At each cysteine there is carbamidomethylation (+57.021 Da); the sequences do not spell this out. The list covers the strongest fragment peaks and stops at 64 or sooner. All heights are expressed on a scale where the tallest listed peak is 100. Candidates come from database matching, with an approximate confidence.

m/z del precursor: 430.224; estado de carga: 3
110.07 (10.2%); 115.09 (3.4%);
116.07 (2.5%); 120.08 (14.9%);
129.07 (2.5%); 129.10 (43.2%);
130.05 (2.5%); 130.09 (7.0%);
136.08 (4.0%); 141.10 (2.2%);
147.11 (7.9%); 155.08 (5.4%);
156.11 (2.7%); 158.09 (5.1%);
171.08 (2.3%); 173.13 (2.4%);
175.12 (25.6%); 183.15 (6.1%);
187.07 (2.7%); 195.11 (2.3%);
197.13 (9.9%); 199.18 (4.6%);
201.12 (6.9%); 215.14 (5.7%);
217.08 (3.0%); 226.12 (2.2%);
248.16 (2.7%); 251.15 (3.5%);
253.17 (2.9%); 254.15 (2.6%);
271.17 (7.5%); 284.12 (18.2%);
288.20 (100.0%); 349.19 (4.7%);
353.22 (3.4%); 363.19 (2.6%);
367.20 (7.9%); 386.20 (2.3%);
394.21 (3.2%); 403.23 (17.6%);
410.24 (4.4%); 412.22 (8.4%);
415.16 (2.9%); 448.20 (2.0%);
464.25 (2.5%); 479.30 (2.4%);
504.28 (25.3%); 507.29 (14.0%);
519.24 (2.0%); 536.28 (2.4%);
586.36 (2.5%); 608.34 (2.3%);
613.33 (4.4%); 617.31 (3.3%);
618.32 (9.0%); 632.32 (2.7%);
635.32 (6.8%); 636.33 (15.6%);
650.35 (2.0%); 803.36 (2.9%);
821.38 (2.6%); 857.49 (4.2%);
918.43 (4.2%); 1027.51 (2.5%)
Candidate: ELKPGEMTDLR
Posterior probability: 0.99
Mods: none | Elemental formula: C54H93N15O19S | Share of listed intensity explained: 57% | Cleavages seen: 7 of 10 | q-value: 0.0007 | Observed mass: 1287.650 Da | Order not fixed by the main ion series: E1-K3, G5-E6
Peak identities: {"155.08": "int PG", "158.09": "y1-NH3", "175.12": "y1", "187.07": "int GE", "215.14": "a2", "217.08": "int TD", "271.17": "y2-NH3", "284.12": "int PGE", "288.20": "y2", "353.22": "b3-H2O", "386.20": "y3-NH3", "403.23": "y3", "412.22": "int KPGE", "415.16": "int PGEM", "504.28": "y4", "507.29": "b5-H2O", "617.31": "y5-H2O", "635.32": "y5", "636.33": "b6-H2O", "803.36": "y7-H2O", "821.38": "y7", "918.43": "y8"}

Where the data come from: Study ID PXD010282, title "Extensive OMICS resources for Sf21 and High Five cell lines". Species listed for the study: Spodoptera frugiperda and Trichoplusia ni. Proteins were digested with trypsin. Fragment m/z values are singly charged equivalents where a charge could be assigned, and as recorded otherwise.